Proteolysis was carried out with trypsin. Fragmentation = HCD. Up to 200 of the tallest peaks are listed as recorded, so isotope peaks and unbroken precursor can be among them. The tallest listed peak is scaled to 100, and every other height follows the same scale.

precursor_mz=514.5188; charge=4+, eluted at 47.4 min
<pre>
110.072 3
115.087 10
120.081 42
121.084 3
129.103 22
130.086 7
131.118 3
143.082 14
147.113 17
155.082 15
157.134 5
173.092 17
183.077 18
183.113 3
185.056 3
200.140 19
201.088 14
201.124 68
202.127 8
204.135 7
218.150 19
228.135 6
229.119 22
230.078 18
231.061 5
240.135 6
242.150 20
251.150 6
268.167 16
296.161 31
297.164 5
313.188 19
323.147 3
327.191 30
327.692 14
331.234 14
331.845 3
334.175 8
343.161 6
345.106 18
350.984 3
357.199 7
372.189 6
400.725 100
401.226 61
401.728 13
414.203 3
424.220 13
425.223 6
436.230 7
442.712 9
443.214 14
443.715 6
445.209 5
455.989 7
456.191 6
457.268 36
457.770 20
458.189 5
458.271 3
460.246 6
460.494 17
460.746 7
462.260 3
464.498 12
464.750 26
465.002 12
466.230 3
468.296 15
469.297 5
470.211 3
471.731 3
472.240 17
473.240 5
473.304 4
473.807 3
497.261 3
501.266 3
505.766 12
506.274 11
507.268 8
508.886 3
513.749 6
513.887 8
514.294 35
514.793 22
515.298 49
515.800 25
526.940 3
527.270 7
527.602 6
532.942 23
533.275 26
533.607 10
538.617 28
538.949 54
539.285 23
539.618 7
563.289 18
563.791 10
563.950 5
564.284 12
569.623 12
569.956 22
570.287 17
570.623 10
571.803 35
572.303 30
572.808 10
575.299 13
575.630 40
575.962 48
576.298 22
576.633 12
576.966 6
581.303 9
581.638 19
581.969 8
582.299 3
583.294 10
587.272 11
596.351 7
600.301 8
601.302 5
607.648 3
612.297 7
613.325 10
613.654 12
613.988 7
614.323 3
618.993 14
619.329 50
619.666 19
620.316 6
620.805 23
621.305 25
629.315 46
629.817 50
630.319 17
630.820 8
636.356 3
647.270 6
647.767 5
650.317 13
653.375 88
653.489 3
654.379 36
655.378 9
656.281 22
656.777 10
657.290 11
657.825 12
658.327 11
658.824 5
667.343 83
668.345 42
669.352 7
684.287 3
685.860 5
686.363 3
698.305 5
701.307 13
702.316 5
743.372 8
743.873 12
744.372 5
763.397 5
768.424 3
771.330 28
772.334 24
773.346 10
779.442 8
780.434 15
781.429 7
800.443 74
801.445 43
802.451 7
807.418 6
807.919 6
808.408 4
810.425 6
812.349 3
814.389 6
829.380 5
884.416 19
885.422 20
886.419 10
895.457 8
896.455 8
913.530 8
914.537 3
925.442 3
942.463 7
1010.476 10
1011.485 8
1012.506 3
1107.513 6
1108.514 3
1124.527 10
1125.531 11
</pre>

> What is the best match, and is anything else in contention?
- EALQKDLDDNLFGQHLAK, confident

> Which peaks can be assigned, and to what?
m/z 400.725: y7²⁺
m/z 653.375: y6
m/z 667.343: b6-H2O
m/z 800.443: y7
m/z 201.124: y2-NH3
m/z 401.226: y7²⁺ iso1
m/z 538.949: y14³⁺ iso1
m/z 629.817: y11²⁺ iso1
m/z 629.315: y11²⁺
m/z 801.445: y7 iso1
m/z 120.081: imm F
m/z 668.345: b6-H2O iso1
m/z 654.379: y6 iso1
m/z 457.268: y8²⁺
m/z 571.803: y10²⁺
m/z 296.161: b3-H2O
m/z 572.303: y10²⁺ iso1
m/z 327.191: y6²⁺
m/z 538.617: y14³⁺
m/z 464.750: y16⁴⁺ iso1
m/z 621.305: y11-NH3²⁺ iso1
m/z 620.805: y11-NH3²⁺
m/z 539.285: y14³⁺ iso2
m/z 229.119: int DL
m/z 129.103: y1-H2O
m/z 457.770: y8²⁺ iso1
m/z 242.150: int LQ
m/z 218.150: y2
m/z 313.188: int ALQ
m/z 581.638: y15³⁺ iso1
m/z 200.140: y2-H2O
m/z 563.289: y10-NH3²⁺
m/z 183.077: b2-H2O
m/z 230.078: int DN
m/z 345.106: int DDN
m/z 630.319: y11²⁺ iso2
m/z 173.092: a2
m/z 472.240: int KDLD
m/z 147.113: y1
m/z 468.296: y4
m/z 780.434: b7-H2O
m/z 327.692: y6²⁺ iso1
m/z 618.993: y16³⁺
m/z 331.234: y3
m/z 201.088: b2
m/z 424.220: b4-H2O
m/z 401.728: y7²⁺ iso2
m/z 743.873: y13²⁺ iso1
m/z 465.002: y16⁴⁺ iso2
m/z 464.498: y16⁴⁺
m/z 1125.531: b10-H2O iso1
m/z 1010.476: b9-H2O
m/z 1124.527: b10-H2O
m/z 572.808: y10²⁺ iso2
m/z 563.791: y10-NH3²⁺ iso1
m/z 581.303: y15³⁺
m/z 655.378: y6 iso2
m/z 895.457: b8-H2O
m/z 743.372: y13²⁺
m/z 1011.485: b9-H2O iso1
m/z 913.530: y8
m/z 334.175: b6-H2O²⁺
m/z 896.455: b8-H2O iso1
m/z 630.820: y11²⁺ iso3
m/z 581.969: y15³⁺ iso2
m/z 202.127: y2-NH3 iso1
m/z 802.451: y7 iso2
m/z 596.351: y5
m/z 130.086: y1-NH3
m/z 539.618: y14³⁺ iso3
m/z 436.230: y15⁴⁺
m/z 669.352: b6-H2O iso2
m/z 343.161: int DNL
m/z 251.150: int HL
m/z 807.418: y14²⁺
m/z 372.189: int QKD
m/z 807.919: y14²⁺ iso1
m/z 620.316: y11-H2O²⁺
m/z 425.223: b4-H2O iso1
m/z 228.135: int NL
m/z 685.860: y12²⁺
m/z 473.240: int KDLD iso1
m/z 744.372: y13²⁺ iso2
m/z 458.189: int LDDN
m/z 297.164: b3-H2O iso1
m/z 469.297: y4 iso1
m/z 231.061: int DD
m/z 110.072: imm H
m/z 686.363: y12²⁺ iso1
m/z 458.271: y8²⁺ iso2
m/z 582.299: y15³⁺ iso3
m/z 914.537: y8 iso1
m/z 121.084: imm F iso1
m/z 323.147: int GQH